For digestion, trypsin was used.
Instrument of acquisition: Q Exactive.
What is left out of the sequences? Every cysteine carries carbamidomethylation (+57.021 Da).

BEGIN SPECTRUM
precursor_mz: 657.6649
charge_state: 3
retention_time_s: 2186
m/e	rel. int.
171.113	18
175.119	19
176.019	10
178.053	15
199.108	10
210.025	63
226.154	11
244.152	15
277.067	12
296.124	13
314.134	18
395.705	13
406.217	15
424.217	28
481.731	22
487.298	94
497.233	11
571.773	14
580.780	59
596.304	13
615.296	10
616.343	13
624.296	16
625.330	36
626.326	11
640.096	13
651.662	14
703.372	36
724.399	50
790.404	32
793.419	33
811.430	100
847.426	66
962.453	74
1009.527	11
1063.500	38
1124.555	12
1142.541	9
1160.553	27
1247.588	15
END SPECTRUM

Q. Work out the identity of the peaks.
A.
- 175.119: y1
- 487.298: y4
- 244.152: y4(2+)
- 616.343: y5
- 703.372: y6
- 790.404: y7
- 395.705: y7(2+)
- 847.426: y8
- 424.217: y8(2+)
- 962.453: y9
- 481.731: y9(2+)
- 1063.500: y10
- 1160.553: y11
- 580.780: y11(2+)
- 1247.588: y12
- 624.296: y12(2+)
- 226.154: b2
- 625.330: b6
- 724.399: b7
- 811.430: b8
- 406.217: b8(2+)
- 1009.527: b10
- 1124.555: b11
- 1142.541: y11-H2O
- 571.773: y11-H2O(2+)
- 615.296: y12-H2O(2+)
- 793.419: b8-H2O
- 651.662: parent-H2O(3+)
- 171.113: int. PT-CO
- 199.108: int. PT
- 296.124: int. PTN[Deamidated]-H2O
- 314.134: int. PTN[Deamidated]
- 497.233: int. PAAQE
- 596.304: int. PAAQEV

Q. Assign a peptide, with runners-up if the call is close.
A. KPAAQEVSPTN[Deamidated]GSSEPSKR 99%